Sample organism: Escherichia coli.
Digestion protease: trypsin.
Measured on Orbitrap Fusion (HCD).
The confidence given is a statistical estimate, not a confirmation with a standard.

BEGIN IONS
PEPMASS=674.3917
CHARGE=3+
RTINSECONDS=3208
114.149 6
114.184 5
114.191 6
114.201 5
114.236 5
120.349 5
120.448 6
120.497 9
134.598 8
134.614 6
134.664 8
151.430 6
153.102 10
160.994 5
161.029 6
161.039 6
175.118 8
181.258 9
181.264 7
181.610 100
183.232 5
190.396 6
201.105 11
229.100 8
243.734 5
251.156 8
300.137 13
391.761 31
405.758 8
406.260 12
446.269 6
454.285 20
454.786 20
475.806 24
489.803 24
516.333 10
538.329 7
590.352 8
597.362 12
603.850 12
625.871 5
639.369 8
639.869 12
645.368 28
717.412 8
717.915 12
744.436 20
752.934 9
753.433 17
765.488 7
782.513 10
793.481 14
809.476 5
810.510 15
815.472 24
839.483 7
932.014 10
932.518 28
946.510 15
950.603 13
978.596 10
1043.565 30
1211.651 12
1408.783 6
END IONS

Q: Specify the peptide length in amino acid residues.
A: The peptide has 17 residues.

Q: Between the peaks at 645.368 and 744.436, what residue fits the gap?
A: That is a gap of 99.068, so it matches valine (V) (residue mass 99.068).

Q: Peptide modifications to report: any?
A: Yes, specifically a TMT 6/10/11-plex tag on the N-terminus.

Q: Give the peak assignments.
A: y1 at 175.118 | y6 at 645.368 | y7 at 744.436 | y8 at 815.472 | y9 at 946.510 | y10 at 1043.565 | y12 at 1211.651 | b2 2+ at 251.156 | b5 at 810.510 | b5 2+ at 405.758 | b6 2+ at 454.285 | b7 at 978.596 | b7 2+ at 489.803 | b8 2+ at 538.329 | b9 2+ at 603.850 | b10 2+ at 639.369 | b12 2+ at 717.412 | b13 2+ at 752.934 | b14 2+ at 809.476 | b3-NH3 at 597.362 | b5-NH3 at 793.481 | a5 at 782.513 | a7 at 950.603 | internal APM at 300.137 | b6 2+ isotope at 454.786 | b10 2+ isotope at 639.869 | b12 2+ isotope at 717.915 | b13 2+ isotope at 753.433

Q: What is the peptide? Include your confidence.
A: (+229.16)-DRLPVPAPMAVGAIQTR, probability 99%

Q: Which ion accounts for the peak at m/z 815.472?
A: m/z: 815.472 | Ion: y8 | Description: the last 8 residues (AVGAIQTR), charge 1+